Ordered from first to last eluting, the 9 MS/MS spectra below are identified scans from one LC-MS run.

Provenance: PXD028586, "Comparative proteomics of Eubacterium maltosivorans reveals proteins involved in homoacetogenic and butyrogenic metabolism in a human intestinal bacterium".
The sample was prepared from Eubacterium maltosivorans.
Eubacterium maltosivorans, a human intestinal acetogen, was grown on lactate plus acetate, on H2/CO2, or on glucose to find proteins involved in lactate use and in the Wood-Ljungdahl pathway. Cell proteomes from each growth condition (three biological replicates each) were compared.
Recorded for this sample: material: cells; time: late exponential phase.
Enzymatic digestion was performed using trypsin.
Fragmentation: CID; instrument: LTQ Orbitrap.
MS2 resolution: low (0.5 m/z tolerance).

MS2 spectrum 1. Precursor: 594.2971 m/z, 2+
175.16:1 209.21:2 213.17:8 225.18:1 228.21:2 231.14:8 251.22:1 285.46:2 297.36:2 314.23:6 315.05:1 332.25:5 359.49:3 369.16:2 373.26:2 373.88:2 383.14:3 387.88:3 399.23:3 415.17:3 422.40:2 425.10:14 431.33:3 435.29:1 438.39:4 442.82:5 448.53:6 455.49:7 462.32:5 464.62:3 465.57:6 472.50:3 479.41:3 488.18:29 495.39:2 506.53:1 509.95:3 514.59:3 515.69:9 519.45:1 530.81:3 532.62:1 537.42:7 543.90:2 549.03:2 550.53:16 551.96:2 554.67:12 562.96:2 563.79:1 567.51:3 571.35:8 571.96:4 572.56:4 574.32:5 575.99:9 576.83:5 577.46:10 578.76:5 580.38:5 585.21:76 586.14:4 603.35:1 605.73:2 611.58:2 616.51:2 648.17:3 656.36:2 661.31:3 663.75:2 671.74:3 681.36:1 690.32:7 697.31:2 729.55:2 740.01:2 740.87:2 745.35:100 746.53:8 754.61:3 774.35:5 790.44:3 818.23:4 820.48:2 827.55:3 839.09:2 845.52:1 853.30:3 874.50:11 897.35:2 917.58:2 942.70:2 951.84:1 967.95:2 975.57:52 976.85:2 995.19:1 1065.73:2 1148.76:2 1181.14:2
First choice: VITEPAEGSER (99%)
Precursor mass error: -2.8 ppm
Bonds covered: 5 of 10
What each peak is: 213.17: b(2) | 314.23: b(3) | 425.10: b(4)-H2O | 488.18: y(9)²⁺ | 577.46: y(5) | 585.21: precursor-H2O²⁺ | 648.17: y(6) | 745.35: y(7) | 746.53: y(7) 13C | 874.50: y(8) | 975.57: y(9)

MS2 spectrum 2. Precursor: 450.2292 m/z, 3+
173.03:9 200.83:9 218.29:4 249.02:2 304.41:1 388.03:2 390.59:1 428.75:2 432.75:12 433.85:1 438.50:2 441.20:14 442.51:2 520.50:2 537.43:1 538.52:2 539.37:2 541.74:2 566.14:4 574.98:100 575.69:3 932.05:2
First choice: TVAEKMDIQDAK (90%)
Precursor mass error: -3.4 ppm
Bonds covered: 2 of 11
What each peak is: 173.03: a(2) | 218.29: y(2) | 574.98: y(10)²⁺

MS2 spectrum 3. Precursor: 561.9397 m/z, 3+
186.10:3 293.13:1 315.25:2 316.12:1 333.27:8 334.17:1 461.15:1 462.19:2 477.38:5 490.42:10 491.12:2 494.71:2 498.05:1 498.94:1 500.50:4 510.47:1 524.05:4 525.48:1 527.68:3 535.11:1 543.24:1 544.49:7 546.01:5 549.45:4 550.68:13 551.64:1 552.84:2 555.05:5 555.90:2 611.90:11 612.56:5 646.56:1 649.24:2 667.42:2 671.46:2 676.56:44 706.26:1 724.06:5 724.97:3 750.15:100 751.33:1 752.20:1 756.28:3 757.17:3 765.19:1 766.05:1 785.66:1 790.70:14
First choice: NAFENEPERPEPVR (99%)
Precursor mass error: -2.4 ppm
Bonds covered: 6 of 13
What each peak is: 186.10: b(2) | 333.27: b(3) | 462.19: b(4) | 490.42: y(8)²⁺ | 544.49: b(9)²⁺ | 546.01: y(9)-H2O²⁺ | 555.05: y(9)²⁺ | 611.90: y(10)²⁺ | 667.42: y(11)-H2O²⁺ | 676.56: y(11)²⁺ | 750.15: y(12)²⁺

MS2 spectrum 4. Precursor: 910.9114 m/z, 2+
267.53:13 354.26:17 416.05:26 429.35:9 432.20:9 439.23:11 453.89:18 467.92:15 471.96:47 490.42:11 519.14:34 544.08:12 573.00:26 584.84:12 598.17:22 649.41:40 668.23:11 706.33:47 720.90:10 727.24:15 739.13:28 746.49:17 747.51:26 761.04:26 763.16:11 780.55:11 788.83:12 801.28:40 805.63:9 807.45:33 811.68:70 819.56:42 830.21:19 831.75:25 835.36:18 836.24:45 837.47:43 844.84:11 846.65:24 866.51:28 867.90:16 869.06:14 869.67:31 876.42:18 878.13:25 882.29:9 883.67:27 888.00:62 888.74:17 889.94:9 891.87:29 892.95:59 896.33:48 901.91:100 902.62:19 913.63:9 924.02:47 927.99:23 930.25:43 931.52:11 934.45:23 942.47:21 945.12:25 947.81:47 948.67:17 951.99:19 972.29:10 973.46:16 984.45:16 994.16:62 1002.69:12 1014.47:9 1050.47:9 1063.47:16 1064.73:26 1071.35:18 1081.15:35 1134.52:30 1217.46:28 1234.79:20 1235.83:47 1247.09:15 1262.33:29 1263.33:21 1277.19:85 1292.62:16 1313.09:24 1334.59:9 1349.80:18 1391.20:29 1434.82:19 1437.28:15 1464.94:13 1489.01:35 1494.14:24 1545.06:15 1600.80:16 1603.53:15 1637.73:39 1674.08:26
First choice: SVDAVYDSDPEVNPDAK (99%)
Precursor mass error: -1.6 ppm
Bonds covered: 3 of 16
What each peak is: 869.67: y(8) | 901.91: precursor-H2O²⁺ | 934.45: b(9)-H2O | 984.45: y(9) | 1349.80: y(12)

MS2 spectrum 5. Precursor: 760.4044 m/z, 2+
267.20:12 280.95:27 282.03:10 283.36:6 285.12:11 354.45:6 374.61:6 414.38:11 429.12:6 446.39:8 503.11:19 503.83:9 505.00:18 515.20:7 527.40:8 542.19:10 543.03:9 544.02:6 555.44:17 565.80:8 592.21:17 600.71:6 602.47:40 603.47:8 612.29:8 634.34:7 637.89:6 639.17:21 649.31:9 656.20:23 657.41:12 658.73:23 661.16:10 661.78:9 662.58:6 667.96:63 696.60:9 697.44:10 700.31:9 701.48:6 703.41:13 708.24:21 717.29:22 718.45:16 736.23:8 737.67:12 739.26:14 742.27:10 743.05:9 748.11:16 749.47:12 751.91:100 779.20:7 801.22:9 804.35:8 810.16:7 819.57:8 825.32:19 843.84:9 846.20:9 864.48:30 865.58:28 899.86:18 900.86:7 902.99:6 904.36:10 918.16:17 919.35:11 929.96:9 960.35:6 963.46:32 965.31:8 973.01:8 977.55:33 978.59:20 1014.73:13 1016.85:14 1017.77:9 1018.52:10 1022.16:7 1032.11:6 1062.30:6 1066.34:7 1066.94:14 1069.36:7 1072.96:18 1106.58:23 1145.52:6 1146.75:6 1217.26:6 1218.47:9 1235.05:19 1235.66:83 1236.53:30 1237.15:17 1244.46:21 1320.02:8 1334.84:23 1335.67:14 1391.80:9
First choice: NAVEEIFDVKVEK (99%)
Precursor mass error: +0.8 ppm
Bonds covered: 11 of 12
What each peak is: 267.20: b(3)-H2O | 285.12: b(3) | 503.11: y(4) | 515.20: a(5) | 602.47: y(5) | 603.47: y(5) 13C | 639.17: b(6)-NH3 | 656.20: b(6) | 667.96: y(11)²⁺ | 703.41: y(12)²⁺ | 717.29: y(6) | 864.48: y(7) | 977.55: y(8) | 978.59: y(8) 13C | 1106.58: y(9) | 1145.52: b(10) | 1235.66: y(10) | 1236.53: y(10) 13C | 1244.46: b(11) | 1334.84: y(11) | 1335.67: y(11) 13C

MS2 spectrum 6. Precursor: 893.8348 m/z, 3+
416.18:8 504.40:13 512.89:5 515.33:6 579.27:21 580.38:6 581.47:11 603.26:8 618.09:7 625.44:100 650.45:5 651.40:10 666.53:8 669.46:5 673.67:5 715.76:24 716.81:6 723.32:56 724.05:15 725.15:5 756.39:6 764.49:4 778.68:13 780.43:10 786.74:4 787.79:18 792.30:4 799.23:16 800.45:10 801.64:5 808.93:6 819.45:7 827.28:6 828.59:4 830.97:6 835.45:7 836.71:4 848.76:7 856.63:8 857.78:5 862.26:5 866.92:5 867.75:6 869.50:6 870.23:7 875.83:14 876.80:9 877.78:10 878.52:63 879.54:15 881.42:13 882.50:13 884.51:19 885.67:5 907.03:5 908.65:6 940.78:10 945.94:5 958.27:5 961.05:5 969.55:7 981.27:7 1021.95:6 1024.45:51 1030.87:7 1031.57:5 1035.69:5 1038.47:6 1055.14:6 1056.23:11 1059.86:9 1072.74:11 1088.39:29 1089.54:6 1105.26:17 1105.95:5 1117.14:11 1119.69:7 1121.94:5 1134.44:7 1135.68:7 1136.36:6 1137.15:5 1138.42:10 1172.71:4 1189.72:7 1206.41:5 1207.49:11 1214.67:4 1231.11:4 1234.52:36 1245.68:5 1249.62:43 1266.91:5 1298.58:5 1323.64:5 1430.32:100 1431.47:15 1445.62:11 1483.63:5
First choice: VVIQEPVINIEPVPQPQPVVVEEK (90%)
Precursor mass error: -2.6 ppm
Bonds covered: 9 of 23
What each peak is: 603.26: y(5) | 625.44: y(11)²⁺ | 715.76: b(13)²⁺ | 723.32: y(13)²⁺ | 787.79: y(14)²⁺ | 799.23: y(7) | 878.52: b(8) | 879.54: b(8) 13C | 940.78: b(17)²⁺ | 1024.45: y(9) | 1056.23: y(19)²⁺ | 1088.39: b(20)²⁺ or b(10)-NH3 | 1134.44: y(10)-H2O | 1138.42: b(21)²⁺ | 1234.52: b(11) | 1249.62: y(11) | 1445.62: y(13)

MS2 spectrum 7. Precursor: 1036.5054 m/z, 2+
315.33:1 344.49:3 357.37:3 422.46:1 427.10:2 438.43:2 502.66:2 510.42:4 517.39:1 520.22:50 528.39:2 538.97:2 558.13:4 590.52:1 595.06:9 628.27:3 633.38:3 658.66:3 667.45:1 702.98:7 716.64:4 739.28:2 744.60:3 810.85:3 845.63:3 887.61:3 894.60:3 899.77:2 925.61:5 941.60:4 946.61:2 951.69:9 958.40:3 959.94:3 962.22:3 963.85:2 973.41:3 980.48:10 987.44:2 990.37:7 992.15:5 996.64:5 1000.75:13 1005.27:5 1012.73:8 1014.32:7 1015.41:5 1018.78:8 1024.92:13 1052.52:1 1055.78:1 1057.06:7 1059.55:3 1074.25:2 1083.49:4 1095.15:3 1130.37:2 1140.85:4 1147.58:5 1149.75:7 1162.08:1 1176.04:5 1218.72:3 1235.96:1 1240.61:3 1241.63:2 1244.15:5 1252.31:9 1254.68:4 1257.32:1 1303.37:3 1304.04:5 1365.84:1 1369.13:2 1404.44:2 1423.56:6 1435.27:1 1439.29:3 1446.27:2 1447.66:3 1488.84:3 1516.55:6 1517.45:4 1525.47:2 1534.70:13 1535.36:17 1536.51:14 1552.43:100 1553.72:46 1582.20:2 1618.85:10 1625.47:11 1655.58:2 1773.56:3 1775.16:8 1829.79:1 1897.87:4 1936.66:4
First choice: GLQGVTFNDSQYEIPFEK (99%)
Precursor mass error: +3.1 ppm
Bonds covered: 6 of 17
What each peak is: 427.10: a(5) | 520.22: y(4) | 628.27: y(10)²⁺ | 633.38: y(5) | 951.69: y(16)²⁺ | 1130.37: b(11)-NH3 | 1439.29: b(13) | 1516.55: y(12) | 1517.45: y(12) 13C | 1534.70: b(14)-H2O | 1535.36: b(14)-NH3 | 1536.51: b(14)-NH3 13C | 1552.43: b(14) | 1773.56: y(15)

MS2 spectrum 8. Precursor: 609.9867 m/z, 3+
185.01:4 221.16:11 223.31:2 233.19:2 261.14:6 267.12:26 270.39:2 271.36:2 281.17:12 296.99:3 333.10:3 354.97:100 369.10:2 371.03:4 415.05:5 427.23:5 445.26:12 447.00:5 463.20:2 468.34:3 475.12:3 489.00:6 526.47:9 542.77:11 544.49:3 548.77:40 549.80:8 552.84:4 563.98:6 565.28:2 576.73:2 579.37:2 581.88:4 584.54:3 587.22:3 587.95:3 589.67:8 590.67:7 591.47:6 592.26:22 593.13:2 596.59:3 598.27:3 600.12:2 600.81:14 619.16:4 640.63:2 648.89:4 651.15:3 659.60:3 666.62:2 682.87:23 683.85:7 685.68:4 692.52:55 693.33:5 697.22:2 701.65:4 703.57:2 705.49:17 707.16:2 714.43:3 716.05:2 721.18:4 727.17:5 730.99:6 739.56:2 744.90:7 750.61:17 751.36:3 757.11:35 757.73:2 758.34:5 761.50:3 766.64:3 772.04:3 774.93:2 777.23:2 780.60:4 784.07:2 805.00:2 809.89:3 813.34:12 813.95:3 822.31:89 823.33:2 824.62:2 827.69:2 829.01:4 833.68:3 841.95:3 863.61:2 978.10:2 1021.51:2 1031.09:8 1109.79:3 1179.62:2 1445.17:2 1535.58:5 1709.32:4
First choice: ALMEFGKPFGTQNFLK (99%)
Precursor mass error: -0.4 ppm
Bonds covered: 7 of 15
What each peak is: 427.23: b(4)-H2O | 445.26: b(4) | 526.47: y(9)²⁺ | 542.77: y(14)-H2O³⁺ | 548.77: y(14)³⁺ | 592.26: b(5) | 593.13: b(5) 13C | 619.16: y(11)²⁺ | 692.52: y(12)²⁺ | 750.61: y(6) | 757.11: y(13)²⁺ | 813.34: y(14)-H2O²⁺ | 822.31: y(14)²⁺ | 1021.51: b(9)

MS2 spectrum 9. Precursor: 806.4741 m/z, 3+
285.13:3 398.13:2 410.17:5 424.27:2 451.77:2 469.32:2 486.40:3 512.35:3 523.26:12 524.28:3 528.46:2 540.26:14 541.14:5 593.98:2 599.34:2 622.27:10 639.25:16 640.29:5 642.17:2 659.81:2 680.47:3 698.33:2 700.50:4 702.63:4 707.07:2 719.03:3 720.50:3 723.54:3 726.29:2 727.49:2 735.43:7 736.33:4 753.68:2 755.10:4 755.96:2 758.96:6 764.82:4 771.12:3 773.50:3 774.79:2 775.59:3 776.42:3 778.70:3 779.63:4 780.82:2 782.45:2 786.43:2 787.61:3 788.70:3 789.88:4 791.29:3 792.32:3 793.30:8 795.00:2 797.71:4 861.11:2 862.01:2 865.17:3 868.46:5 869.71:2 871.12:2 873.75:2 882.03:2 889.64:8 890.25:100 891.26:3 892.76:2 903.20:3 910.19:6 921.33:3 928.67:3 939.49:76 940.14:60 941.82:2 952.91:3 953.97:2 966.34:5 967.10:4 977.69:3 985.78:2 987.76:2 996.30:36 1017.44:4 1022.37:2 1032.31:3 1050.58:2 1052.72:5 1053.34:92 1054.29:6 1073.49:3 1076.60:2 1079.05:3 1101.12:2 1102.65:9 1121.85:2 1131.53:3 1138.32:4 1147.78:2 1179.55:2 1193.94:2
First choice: AAAVNIVPNSTGAAKAIGLVIPELK (99%)
Precursor mass error: -2.0 ppm
Bonds covered: 8 of 24
What each peak is: 410.17: b(5)-NH3 | 523.26: b(6)-NH3 or y(16)³⁺ | 540.26: b(6) | 541.14: b(6) 13C | 599.34: y(5) | 622.27: b(7)-NH3 | 639.25: b(7) | 640.29: b(7) 13C | 698.33: y(6) | 868.46: y(8) | 890.25: y(18)²⁺ | 939.49: y(19)²⁺ | 996.30: y(20)²⁺ | 1053.34: y(21)²⁺ | 1102.65: y(22)²⁺